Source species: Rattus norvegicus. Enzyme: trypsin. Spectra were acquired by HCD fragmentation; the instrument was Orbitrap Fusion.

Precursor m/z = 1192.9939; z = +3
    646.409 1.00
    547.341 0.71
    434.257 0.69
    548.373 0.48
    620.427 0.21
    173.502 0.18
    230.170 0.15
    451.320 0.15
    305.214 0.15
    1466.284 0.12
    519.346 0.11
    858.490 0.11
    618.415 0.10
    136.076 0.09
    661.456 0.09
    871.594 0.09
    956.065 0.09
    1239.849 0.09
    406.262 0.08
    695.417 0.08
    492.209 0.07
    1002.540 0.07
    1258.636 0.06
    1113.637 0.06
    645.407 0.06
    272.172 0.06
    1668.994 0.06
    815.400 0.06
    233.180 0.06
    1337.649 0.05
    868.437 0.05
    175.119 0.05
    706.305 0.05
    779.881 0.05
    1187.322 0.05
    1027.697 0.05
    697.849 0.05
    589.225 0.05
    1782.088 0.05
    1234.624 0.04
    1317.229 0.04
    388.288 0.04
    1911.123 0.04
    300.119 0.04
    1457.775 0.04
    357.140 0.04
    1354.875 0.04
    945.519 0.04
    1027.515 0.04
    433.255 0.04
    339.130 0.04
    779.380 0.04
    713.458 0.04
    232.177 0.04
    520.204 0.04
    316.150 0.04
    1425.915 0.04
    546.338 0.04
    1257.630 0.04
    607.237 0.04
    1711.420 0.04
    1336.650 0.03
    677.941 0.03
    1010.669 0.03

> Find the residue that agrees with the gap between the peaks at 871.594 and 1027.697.
Subtraction gives 156.103, which matches the residue mass of arginine (R) (156.101).

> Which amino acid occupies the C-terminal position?
Residue: lysine (K).

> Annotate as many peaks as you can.
mz,ion
451.320,y1 +K(tmtpro)
548.373,y2 +P
661.456,y3 +L
871.594,y5 +PL
1027.697,y6 +R
1239.849,y8 +LV
620.427,y8^2+
1354.875,y9 +D
677.941,y9^2+
1425.915,y10 +A
713.458,y10^2+
1668.994,y12 +NE
1782.088,y13 +I
1911.123,y14 +E
956.065,y14^2+
1113.637,y17^2+ +SID
1466.284,y24^2+
434.257,b1 +(tmtpro)-E
547.341,b2 +I
646.409,b3 +V
858.490,b5 +PD
945.519,b6 +S
1002.540,b7 +G
1010.669,y6-17
1457.775,y24-17^2+
1234.624,b9-18
406.262,a1
519.346,a2
618.415,a3
1187.322,p-17^3+
300.119,int(PDS)
316.150,int(SID)
357.140,int(PDSG)
520.204,int(PDSGY)
607.237,int(PDSGYS)
136.076,Imm-Y
305.214,whole tag

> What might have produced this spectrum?
(tmtpro)-EIVPDSGYSVSIDEINEADLVRPLLPK(tmtpro) (firm, 99%)
Another precursor seems to contribute: (tmtpro)-DYLGDFIEHYAQLGPSQPPDLAQAQDEPR, 3+, precursor 1192.25. Ions: y1 175.119, y2 272.172, b5 868.437, y9 1027.515, b8 1257.630, y12 1336.650